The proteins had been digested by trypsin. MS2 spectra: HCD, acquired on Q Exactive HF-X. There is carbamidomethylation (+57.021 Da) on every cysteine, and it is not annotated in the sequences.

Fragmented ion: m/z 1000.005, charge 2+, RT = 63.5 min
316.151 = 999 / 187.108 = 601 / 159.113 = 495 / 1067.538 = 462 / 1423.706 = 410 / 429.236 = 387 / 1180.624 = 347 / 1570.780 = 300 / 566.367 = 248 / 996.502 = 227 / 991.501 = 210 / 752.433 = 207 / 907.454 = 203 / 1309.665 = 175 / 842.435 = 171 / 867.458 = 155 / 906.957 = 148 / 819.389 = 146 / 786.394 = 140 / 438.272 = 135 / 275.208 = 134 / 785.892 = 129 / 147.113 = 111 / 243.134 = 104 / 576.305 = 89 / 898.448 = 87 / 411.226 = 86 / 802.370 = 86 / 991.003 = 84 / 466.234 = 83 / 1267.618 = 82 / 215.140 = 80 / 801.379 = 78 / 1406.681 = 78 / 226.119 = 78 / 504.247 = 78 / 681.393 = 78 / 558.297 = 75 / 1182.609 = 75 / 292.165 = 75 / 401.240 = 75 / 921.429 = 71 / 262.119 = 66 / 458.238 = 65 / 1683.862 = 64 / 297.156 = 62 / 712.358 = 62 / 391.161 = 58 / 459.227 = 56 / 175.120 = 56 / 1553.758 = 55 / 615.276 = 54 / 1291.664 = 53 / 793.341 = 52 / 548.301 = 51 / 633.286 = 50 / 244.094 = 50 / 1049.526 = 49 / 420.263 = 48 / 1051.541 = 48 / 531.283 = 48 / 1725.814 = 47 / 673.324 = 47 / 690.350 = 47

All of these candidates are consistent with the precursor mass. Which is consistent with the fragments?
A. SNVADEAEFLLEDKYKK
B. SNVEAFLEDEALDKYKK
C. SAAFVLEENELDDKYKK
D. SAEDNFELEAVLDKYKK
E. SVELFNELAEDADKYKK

E, i.e. SVELFNELAEDADKYKK.

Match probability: 0.99
Marked peaks: 147.113 (y1), 275.208 (y2), 438.272 (y3), 566.367 (y4), 681.393 (y5), 752.433 (y6), 867.458 (y7), 996.502 (y8), 1067.538 (y9), 1180.624 (y10), 1309.665 (y11), 1423.706 (y12), 712.358 (y12^2), 1570.780 (y13), 785.892 (y13^2), 1683.862 (y14), 842.435 (y14^2), 906.957 (y15^2), 187.108 (b2), 316.151 (b3), 429.236 (b4), 576.305 (b5), 690.350 (b6), 819.389 (b7), 420.263 (y3-H2O), 1049.526 (y9-H2O), 1291.664 (y11-H2O), 1406.681 (y12-NH3), 1553.758 (y13-NH3), 898.448 (y15-NH3^2), 411.226 (b4-H2O), 558.297 (b5-H2O), 673.324 (b6-NH3), 801.379 (b7-H2O), 802.370 (b7-NH3), 159.113 (a2), 401.240 (a4), 991.003 (prec-H2O^2), 991.501 (prec-NH3^2), 215.140 (internal-EL-CO), 243.134 (internal-EL), 244.094 (internal-NE), 262.119 (internal-FN), 292.165 (internal-KY), 391.161 (internal-FNE), 504.247 (internal-ELFN), 786.394 (y13^2+i), 907.454 (y15^2+i)